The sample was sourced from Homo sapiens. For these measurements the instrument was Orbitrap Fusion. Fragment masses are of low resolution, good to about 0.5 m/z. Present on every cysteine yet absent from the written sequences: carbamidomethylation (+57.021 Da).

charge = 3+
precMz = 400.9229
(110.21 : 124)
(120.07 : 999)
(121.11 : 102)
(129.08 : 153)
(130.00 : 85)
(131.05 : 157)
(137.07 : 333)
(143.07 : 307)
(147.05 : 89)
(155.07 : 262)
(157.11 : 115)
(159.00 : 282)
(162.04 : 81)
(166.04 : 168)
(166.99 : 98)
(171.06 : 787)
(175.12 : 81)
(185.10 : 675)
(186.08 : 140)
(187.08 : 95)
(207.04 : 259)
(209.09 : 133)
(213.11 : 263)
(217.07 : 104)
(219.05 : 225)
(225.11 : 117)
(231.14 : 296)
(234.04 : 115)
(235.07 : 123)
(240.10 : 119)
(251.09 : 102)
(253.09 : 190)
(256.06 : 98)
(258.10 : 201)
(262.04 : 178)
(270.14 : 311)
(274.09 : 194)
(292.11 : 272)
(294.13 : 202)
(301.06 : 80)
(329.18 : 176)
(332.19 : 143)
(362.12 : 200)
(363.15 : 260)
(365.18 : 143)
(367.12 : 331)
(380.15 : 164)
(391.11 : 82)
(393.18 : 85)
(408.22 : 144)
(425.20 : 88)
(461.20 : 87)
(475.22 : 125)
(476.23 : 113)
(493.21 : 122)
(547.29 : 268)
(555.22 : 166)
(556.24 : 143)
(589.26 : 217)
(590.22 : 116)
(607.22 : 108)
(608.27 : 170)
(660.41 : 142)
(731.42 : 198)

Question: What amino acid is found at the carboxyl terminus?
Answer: Lysine [K].

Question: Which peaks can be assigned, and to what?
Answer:
155.07,y1
292.11,y2
363.15,y3
476.23,y4
547.29,y5
660.41,y6
731.42,y7
213.11,b2
137.07,y1-H2O
185.10,a2
274.09,y2-H2O or y5²⁺

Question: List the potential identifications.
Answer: LVSAVAIALAHK(+8.01)
Assignment confidence: 99%

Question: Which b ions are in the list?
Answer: b2.